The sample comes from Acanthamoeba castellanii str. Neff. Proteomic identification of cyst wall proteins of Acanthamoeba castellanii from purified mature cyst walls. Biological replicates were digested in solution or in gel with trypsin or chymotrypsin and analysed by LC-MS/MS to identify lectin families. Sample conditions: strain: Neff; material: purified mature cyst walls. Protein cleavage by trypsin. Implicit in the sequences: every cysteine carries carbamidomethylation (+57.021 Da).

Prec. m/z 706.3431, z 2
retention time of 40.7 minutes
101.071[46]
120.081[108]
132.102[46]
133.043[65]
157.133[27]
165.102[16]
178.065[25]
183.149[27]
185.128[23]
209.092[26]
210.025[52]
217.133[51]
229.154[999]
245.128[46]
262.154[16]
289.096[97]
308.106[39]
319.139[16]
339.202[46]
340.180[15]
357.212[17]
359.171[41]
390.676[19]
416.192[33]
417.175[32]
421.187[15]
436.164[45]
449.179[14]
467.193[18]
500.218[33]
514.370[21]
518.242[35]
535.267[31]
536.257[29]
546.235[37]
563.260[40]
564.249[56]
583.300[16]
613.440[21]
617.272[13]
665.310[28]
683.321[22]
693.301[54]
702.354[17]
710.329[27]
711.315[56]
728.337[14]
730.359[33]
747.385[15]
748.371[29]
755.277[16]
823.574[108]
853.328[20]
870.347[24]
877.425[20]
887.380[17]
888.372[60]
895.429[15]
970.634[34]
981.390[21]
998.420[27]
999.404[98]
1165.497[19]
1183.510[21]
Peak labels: 132.102 [y1 +L] | 229.154 [y2 +P] | 357.212 [y3 +Q] | 185.128 [b2 +LA] | 748.371 [b7] | 895.429 [b8 +F] | 339.202 [y3-H2O] | 500.218 [y4-NH3] | 730.359 [b7-H2O] | 877.425 [b8-H2O] | 157.133 [a2] | 217.133 [int PF-CO] | 245.128 [int PF] | 289.096 [int CQ] | 308.106 [int FC] | 417.175 [int PFN[+0.9840]G] | 436.164 [int FCQ] | 467.193 [int FN[+0.9840]GF] | 711.315 [int PFN[+0.9840]GFF] | 101.071 [immonium Q] | 120.081 [immonium F] | 133.043 [immonium C(cam)]
Putative peptide: LAPFN[+0.9840]GFFCQPL
Est. probability: 90%
Molecular formula: C68H94N14O17S
Calculated mass: 1410.6642 Da
Error: +5.3 ppm
Bonds covered: 6 of 11
Organism: Acanthamoeba castellanii
Observed mass: 1410.672 Da
Residues whose order the peaks leave open: L1-A2, P3-F7